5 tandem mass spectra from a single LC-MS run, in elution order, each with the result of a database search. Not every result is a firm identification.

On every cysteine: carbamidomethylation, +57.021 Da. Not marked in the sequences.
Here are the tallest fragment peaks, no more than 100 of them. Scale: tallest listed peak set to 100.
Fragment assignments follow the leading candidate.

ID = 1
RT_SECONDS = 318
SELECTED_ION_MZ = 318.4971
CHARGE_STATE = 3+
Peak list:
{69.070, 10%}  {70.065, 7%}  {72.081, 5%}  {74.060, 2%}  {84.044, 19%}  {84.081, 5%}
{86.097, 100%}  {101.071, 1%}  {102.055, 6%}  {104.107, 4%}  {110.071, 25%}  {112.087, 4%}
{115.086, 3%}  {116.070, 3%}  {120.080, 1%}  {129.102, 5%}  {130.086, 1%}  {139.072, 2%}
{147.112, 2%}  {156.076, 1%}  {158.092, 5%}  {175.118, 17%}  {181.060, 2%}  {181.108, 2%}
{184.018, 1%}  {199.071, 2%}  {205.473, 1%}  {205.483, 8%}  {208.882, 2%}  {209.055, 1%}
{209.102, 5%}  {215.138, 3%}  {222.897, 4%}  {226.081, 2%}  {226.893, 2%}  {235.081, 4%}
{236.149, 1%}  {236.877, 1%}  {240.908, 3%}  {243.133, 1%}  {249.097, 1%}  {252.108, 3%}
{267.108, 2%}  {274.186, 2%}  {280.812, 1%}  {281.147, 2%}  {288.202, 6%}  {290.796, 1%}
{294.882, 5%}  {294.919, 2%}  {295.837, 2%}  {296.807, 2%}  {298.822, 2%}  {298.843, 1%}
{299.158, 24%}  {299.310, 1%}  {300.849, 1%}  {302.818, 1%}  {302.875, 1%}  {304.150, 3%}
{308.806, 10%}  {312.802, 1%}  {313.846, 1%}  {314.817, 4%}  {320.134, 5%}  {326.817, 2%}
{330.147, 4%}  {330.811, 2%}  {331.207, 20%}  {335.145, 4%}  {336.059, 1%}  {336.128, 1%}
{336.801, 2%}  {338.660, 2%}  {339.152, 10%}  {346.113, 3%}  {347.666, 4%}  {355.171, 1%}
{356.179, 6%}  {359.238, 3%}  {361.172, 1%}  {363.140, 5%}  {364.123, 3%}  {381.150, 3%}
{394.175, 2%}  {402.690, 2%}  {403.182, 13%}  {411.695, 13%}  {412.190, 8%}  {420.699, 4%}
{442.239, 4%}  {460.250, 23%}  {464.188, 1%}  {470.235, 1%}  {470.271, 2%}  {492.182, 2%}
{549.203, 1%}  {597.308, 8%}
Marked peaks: 72.081 -> imm V, 84.044 -> imm E-H2O, 86.097 -> imm L/I, 102.055 -> imm E, 110.071 -> imm H, 112.087 -> imm R-NH3, 158.092 -> y1-NH3, 175.118 -> y1, 215.138 -> a2, 243.133 -> b2, 249.097 -> internal-HE-H2O, 252.108 -> internal-NH, 267.108 -> internal-HE, 274.186 -> y2, 299.158 -> y5²⁺, 331.207 -> y3, 347.666 -> y6-NH3²⁺, 356.179 -> y6²⁺, 363.140 -> internal-ENH-H2O, 381.150 -> internal-ENH, 411.695 -> y7-H2O²⁺, 412.190 -> y7-NH3²⁺, 420.699 -> y7²⁺, 442.239 -> y4-H2O, 460.250 -> y4, 597.308 -> y5
Matches:
#1 IENHEGVR (0.99)
Monoisotopic mass: 952.4726 Da
Protein match: Pyruvate kinase PKM (Pkm, P52480)
Residues: 271-278
Observed mass: 952.469 Da
Residues whose order the peaks leave open: none

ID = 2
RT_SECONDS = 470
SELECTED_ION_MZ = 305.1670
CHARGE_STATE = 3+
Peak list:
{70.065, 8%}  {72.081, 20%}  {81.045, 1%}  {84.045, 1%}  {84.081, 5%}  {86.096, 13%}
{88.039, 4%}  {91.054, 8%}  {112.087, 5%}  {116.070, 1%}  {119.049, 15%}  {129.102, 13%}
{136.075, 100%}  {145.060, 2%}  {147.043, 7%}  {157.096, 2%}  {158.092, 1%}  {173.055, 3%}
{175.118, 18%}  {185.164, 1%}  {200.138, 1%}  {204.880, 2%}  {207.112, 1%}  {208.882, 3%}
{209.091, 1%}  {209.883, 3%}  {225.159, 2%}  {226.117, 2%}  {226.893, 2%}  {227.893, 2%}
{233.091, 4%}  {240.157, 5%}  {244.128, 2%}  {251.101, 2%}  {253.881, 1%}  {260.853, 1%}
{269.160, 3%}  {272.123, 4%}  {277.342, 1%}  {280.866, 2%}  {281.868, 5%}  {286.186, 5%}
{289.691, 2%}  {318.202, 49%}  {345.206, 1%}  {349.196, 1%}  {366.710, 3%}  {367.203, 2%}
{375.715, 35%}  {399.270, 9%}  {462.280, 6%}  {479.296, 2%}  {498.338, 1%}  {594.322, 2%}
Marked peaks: 84.081 -> imm K-NH3, 88.039 -> imm D, 112.087 -> imm R-NH3, 129.102 -> y1-H2O, 136.075 -> imm Y, 240.157 -> y4²⁺, 251.101 -> a2, 318.202 -> y5²⁺, 366.710 -> y6-H2O²⁺, 367.203 -> y6-NH3²⁺, 375.715 -> y6²⁺, 479.296 -> y4
Matches:
#1 YDRKGFK (0.80)
#2 anything else (0.20)
Observed mass: 912.479 Da

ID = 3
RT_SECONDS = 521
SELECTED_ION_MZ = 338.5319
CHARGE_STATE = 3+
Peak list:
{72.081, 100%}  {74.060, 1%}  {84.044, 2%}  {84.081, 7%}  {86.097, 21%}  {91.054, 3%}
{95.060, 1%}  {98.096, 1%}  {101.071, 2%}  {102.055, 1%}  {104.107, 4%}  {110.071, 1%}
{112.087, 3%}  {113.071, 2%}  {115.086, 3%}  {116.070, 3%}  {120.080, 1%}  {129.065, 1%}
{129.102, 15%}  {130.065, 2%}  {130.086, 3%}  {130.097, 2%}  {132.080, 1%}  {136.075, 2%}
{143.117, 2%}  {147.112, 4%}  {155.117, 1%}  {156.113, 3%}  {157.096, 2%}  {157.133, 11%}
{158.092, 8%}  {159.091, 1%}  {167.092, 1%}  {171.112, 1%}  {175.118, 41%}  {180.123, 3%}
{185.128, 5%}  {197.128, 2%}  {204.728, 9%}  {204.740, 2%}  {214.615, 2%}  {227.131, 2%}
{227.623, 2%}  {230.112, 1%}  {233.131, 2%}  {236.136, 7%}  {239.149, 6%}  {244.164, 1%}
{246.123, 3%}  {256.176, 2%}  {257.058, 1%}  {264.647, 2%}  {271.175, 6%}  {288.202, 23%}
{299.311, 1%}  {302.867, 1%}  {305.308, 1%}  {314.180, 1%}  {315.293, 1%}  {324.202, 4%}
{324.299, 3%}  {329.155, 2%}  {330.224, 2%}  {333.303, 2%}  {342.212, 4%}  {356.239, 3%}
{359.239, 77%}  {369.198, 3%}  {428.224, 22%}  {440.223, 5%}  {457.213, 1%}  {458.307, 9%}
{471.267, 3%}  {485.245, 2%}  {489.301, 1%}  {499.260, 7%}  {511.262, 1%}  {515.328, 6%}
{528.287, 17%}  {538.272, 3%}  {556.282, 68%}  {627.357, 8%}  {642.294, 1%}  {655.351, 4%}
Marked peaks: 72.081 -> imm V, 86.097 -> imm L/I, 101.071 -> internal-AG-CO, 112.087 -> imm R-NH3, 120.080 -> b2-NH3²⁺, 129.065 -> internal-AG, 129.102 -> internal-GV-CO, 143.117 -> internal-VA-CO, 157.096 -> internal-GV, 157.133 -> internal-AL-CO, 158.092 -> y1-NH3, 171.112 -> internal-VA, 175.118 -> y1, 180.123 -> y3²⁺, 185.128 -> internal-AL, 214.615 -> b4²⁺, 239.149 -> b2-NH3, 256.176 -> b2, 271.175 -> y2-NH3, 288.202 -> y2, 329.155 -> internal-RGD, 342.212 -> y3-NH3, 359.239 -> y3, 428.224 -> b4, 458.307 -> y4, 471.267 -> a5, 499.260 -> b5, 515.328 -> y5, 528.287 -> a6, 538.272 -> b6-H2O, 556.282 -> b6, 627.357 -> a7, 655.351 -> b7
Matches:
#1 VRGDAGVALR (0.99)
Monoisotopic mass: 1012.5778 Da
Protein match: Tripartite motif-containing protein 72 (Trim72, Q1XH17)
Residues: 197-206
Observed mass: 1012.574 Da
Residues whose order the peaks leave open: V1-R2, G3-D4

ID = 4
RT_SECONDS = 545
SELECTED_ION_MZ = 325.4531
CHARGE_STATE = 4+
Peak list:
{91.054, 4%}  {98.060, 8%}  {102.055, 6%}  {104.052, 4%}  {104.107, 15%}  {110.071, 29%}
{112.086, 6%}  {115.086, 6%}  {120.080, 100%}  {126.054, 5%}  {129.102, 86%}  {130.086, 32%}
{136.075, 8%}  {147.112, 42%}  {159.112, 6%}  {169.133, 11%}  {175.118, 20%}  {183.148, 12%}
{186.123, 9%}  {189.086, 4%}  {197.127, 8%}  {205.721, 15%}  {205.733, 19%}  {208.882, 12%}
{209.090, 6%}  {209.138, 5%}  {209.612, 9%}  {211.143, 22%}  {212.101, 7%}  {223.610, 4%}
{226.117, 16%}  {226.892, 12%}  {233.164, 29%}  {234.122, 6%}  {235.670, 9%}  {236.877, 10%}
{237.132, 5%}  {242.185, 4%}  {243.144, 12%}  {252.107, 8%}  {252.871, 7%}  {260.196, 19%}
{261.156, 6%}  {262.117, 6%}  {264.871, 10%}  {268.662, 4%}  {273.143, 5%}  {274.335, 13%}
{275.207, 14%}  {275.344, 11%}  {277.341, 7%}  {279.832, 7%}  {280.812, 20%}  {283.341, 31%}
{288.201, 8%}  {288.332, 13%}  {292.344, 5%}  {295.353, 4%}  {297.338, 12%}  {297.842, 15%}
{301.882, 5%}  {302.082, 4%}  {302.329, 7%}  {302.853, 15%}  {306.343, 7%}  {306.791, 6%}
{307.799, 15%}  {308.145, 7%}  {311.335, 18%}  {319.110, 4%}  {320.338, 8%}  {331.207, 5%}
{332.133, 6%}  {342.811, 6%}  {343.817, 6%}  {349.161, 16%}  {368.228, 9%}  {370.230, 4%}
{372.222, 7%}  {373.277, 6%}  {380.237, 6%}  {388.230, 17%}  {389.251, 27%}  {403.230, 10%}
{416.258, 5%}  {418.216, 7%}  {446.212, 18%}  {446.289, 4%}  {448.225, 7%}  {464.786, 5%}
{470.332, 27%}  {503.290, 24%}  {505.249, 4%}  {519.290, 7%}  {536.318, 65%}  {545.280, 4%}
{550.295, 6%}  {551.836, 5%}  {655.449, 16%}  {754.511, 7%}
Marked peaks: 110.071 -> imm H, 129.102 -> y1-H2O, 130.086 -> y1-NH3, 147.112 -> y1, 169.133 -> a2, 197.127 -> b2, 235.670 -> y4²⁺, 242.185 -> y2-H2O, 260.196 -> y2, 273.143 -> b5²⁺, 368.228 -> y10³⁺, 373.277 -> y3, 446.289 -> y8²⁺, 470.332 -> y4, 545.280 -> b5, 551.836 -> y10²⁺, 655.449 -> y6, 754.511 -> y7
Matches:
#1 VPPNHVGKPLLK (0.99)
Monoisotopic mass: 1297.7870 Da
Protein match: Protein FAM98A (Fam98a, Q3TJZ6)
Residues: 182-193
Observed mass: 1297.783 Da
Residues whose order the peaks leave open: V1-P2, P3-N4, G7-K8

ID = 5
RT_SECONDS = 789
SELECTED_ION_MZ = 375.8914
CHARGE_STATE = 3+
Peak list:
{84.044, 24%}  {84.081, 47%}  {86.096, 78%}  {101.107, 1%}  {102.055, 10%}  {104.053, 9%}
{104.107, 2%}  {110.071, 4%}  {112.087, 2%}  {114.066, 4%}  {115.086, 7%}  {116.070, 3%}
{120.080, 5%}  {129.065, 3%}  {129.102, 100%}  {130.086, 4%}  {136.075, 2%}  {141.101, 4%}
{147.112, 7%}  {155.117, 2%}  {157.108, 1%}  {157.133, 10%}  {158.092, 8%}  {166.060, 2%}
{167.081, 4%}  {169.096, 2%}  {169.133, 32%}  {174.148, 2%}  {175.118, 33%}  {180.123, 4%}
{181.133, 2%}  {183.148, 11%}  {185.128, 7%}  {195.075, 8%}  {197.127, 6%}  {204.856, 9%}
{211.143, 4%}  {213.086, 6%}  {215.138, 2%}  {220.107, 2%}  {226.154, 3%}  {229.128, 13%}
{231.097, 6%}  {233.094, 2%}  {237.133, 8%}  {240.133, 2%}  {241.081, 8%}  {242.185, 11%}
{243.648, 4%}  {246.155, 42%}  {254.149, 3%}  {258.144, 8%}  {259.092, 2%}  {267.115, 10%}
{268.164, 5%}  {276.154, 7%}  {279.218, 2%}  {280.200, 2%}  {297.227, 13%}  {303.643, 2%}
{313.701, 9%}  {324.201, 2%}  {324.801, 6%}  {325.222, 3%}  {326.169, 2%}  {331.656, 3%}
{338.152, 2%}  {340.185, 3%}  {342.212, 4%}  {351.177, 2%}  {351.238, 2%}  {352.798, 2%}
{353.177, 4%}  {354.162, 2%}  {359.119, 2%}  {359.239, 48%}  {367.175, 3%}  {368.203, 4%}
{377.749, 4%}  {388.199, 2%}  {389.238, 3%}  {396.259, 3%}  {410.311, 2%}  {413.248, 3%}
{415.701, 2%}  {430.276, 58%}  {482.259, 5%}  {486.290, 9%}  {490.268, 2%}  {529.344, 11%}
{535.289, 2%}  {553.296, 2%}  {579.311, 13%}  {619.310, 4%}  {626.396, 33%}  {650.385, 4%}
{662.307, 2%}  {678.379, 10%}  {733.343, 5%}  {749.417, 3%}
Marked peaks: 84.044 -> imm E-H2O, 84.081 -> imm K-NH3, 86.096 -> imm L/I, 101.107 -> imm K, 102.055 -> a1, 112.087 -> imm R-NH3, 157.108 -> y1-H2O, 157.133 -> internal-AL-CO, 158.092 -> y1-NH3, 169.133 -> internal-PV-CO, 175.118 -> y1, 180.123 -> y3²⁺, 185.128 -> internal-AL, 197.127 -> internal-PV, 226.154 -> internal-KP, 229.128 -> y2-NH3, 231.097 -> a2, 241.081 -> b2-H2O, 242.185 -> internal-LK, 246.155 -> y2, 259.092 -> b2, 268.164 -> internal-PVA, 313.701 -> y6²⁺, 325.222 -> internal-KPV, 340.185 -> b6-NH3²⁺, 342.212 -> y3-NH3, 354.162 -> b3-H2O, 359.239 -> y3, 377.749 -> y7²⁺, 396.259 -> internal-KPVA, 413.248 -> y4-NH3, 430.276 -> y4, 482.259 -> b4-H2O, 529.344 -> y5, 579.311 -> b5-H2O, 626.396 -> y6, 678.379 -> b6-H2O, 749.417 -> b7-H2O
Matches:
#1 EELKPVALAR (0.99)
Monoisotopic mass: 1124.6554 Da
Protein match: Lipoamide acyltransferase component of branched-chain alpha-keto acid dehydrogenase complex, mitochondrial (Dbt, P53395)
Residues: 292-301
Observed mass: 1124.652 Da
Residues whose order the peaks leave open: none

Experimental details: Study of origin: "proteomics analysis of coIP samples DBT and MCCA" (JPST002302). In terms of species, the sample is from Mus musculus. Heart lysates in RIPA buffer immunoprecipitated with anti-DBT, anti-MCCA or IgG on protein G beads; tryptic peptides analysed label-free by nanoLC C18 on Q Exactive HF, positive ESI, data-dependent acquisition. The sample: genotype: wild type; treatment: anti-DBT antibody pull-down. The protein sample was treated with trypsin for digestion. Dissociation method: HCD.